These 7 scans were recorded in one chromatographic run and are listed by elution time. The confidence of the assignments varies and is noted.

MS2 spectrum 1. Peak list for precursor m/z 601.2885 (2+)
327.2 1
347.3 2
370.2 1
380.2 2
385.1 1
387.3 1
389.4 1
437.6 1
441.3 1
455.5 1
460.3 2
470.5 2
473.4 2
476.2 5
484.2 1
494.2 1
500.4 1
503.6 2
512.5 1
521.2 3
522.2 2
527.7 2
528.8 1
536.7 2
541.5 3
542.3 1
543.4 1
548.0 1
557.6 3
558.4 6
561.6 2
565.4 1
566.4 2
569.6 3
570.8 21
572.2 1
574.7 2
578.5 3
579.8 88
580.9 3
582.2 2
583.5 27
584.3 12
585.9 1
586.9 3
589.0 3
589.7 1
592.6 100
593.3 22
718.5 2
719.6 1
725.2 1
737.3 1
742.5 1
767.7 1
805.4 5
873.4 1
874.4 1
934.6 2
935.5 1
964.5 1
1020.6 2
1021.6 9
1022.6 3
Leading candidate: [Carbamyl]-HSESEEITVK, probability 75%
Annotation: 592.6 (p-H2O++), 1021.6 (y9), 805.4 (y7), 1022.6 (y9 isotope), 347.3 (y3), 380.2 (b3-NH3)

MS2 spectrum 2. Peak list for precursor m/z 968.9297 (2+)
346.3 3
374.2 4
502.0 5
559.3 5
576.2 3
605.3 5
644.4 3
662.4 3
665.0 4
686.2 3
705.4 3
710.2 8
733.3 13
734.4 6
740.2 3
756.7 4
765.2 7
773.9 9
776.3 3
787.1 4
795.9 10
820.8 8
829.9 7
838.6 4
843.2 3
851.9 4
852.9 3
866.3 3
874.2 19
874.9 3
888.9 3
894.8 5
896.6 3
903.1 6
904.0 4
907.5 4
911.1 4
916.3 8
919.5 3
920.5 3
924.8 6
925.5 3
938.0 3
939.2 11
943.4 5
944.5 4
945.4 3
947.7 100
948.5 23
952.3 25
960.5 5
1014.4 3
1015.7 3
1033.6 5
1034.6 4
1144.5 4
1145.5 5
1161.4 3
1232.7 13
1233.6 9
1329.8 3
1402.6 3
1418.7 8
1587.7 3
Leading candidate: [Carbamyl]-FAEQGEAQNGEKKEEEA, probability 85%
Annotation: 874.2 (y16++), 733.3 (y6), 1232.7 (y11), 795.9 (b14++), 1233.6 (y11 isotope), 773.9 (y14++), 1418.7 (y13), 734.4 (y6 isotope), 559.3 (b5-NH3), 605.3 (y5), 1033.6 (y9), 838.6 (y15++), 1144.5 (y10-NH3), 1034.6 (y9 isotope), 776.3 (b7), 576.2 (b5), 919.5 (y8), 705.4 (b6)

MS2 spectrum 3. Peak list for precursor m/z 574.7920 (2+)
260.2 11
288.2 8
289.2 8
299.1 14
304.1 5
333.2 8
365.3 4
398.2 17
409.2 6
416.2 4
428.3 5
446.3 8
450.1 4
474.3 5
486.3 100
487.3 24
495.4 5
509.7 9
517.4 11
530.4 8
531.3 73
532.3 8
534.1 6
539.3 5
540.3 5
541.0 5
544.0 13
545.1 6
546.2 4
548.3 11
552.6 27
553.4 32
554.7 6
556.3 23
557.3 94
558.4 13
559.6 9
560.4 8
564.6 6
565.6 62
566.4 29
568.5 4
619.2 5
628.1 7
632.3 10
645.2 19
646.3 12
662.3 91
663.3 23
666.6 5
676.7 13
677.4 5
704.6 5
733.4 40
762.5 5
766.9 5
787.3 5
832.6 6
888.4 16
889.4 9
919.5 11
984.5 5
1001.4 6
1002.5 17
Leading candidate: [Carbamyl]-SVSVTEQDIK, probability 85%
Annotation: 486.3 (y4-NH3), 565.6 (p-H2O++), 733.4 (y6), 487.3 (y4-NH3 isotope), 398.2 (b4-H2O), 1002.5 (b9), 299.1 (b3-H2O), 919.5 (y8), 260.2 (y2), 517.4 (b5), 632.3 (y5), 509.7 (y9++), 832.6 (y7), 984.5 (b9-H2O), 416.2 (b4)

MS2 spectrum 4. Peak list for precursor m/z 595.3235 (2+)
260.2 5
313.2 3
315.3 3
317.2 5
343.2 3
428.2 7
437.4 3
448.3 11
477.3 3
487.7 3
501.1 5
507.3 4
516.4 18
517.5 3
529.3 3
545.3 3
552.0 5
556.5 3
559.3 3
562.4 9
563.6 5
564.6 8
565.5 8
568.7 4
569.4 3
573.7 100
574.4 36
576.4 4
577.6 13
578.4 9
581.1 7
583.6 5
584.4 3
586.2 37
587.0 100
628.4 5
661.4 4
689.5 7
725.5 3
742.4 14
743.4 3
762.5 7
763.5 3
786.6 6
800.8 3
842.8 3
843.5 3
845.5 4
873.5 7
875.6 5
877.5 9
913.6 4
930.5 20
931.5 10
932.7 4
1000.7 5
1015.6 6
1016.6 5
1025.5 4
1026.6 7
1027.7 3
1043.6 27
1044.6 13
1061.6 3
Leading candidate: [Carbamyl]-LRDTVNMGLK, probability 85%
Annotation: 586.2 (p-H2O++), 1043.6 (b9), 930.5 (b8), 742.4 (b6), 1044.6 (b9 isotope), 448.3 (y4), 931.5 (b8 isotope), 562.4 (y5), 877.5 (y8), 873.5 (b7), 762.5 (y7), 428.2 (b3), 1026.6 (b9-NH3), 628.4 (b5), 260.2 (y2), 317.2 (y3), 845.5 (a7), 661.4 (y6), 725.5 (b6-NH3), 545.3 (y5-NH3), 743.4 (b6 isotope), 1027.7 (b9-NH3 isotope), 529.3 (b4), 763.5 (y7 isotope), 313.2 (b2)

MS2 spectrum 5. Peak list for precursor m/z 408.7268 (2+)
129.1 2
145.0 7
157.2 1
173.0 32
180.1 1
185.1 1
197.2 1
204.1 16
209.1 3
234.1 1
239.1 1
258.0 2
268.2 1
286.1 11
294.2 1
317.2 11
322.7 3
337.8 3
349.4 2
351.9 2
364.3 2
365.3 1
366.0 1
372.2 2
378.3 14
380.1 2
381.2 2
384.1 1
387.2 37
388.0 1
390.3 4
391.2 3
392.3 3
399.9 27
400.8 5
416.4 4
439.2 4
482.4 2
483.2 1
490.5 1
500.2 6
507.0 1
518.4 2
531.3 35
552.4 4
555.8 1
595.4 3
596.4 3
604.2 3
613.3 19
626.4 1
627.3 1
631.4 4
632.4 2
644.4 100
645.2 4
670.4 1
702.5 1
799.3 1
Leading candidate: [Carbamyl]-ELDVLGK, probability 90%
Annotation: 644.4 (y6), 531.3 (y5), 173.0 (b1), 399.9 (p-H2O++), 613.3 (b5), 204.1 (y2), 317.2 (y3), 286.1 (b2), 145.0 (a1), 500.2 (b4), 416.4 (y4), 322.7 (y6++)

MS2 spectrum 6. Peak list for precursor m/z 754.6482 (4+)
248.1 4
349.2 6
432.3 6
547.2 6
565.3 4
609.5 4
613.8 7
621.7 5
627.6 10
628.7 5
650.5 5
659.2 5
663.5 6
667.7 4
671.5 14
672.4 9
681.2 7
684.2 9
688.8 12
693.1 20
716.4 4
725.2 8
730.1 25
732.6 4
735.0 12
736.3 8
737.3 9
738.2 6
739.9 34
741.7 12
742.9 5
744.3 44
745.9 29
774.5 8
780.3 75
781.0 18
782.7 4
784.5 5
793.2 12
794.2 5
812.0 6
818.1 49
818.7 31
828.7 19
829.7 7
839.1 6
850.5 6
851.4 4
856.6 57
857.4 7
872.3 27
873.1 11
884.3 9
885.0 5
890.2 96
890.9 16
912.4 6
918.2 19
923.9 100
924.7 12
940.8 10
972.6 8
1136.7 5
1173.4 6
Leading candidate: [Carbamyl]-GFTTDIGGRTSHSAIMARSLEIPAVVGTK, probability 85%
Annotation: 923.9 (y27+++ or b27+++), 890.2 (y26+++), 780.3 (y23+++), 856.6 (y25+++), 818.1 (y24+++), 872.3 (y17++), 828.7 (y16++), 671.5 (y7), 793.2 (y15++), 940.8 (y18++), 627.6 (y18+++), 736.3 (y14++ or y21-H2O+++), 349.2 (b3), 1136.7 (b11), 784.5 (y8), 565.3 (b5), 716.4 (b14++)

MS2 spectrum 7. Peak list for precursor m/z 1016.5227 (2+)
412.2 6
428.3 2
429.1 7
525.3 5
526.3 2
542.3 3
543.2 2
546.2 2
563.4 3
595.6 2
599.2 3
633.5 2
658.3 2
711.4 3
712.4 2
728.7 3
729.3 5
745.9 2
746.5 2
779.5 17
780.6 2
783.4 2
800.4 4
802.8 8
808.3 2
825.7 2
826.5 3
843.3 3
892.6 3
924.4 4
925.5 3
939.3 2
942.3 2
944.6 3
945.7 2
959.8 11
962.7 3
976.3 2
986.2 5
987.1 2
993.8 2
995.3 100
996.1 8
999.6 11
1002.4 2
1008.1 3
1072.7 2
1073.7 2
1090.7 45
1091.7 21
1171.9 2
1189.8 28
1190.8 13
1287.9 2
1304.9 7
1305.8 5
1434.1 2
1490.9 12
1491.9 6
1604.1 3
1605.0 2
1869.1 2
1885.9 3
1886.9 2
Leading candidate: [Carbamyl]-AANELGEDVPTISERFIK, probability 55%
Annotation: 1090.7 (y9), 1189.8 (y10), 1091.7 (y9 isotope), 779.5 (y6), 1190.8 (y10 isotope), 1490.9 (y13), 959.8 (y17++), 802.8 (y14++), 429.1 (b4), 1304.9 (y11), 412.2 (b4-NH3), 1491.9 (y13 isotope), 525.3 (b5-NH3), 1305.8 (y11 isotope), 924.4 (b9-H2O), 563.4 (y4), 1885.9 (b17), 892.6 (y7), 843.3 (b8), 542.3 (b5), 599.2 (b6), 711.4 (b7-NH3), 826.5 (b8-NH3), 1886.9 (b17 isotope), 526.3 (b5-NH3 isotope), 595.6 (y10++), 1869.1 (b17-NH3), 780.6 (y6 isotope), 1287.9 (y11-NH3), 1072.7 (y9-H2O)

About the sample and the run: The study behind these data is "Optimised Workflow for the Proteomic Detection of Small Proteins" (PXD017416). Species: Bacillus subtilis subsp. subtilis str. 168. Sample conditions: strain: 168 trp+; material: cells; extract: Lys-C digest; method: LTQ Orbitrap Elite, CID. Fragmentation: CID. Fragment m/z values are accurate only to about 0.5.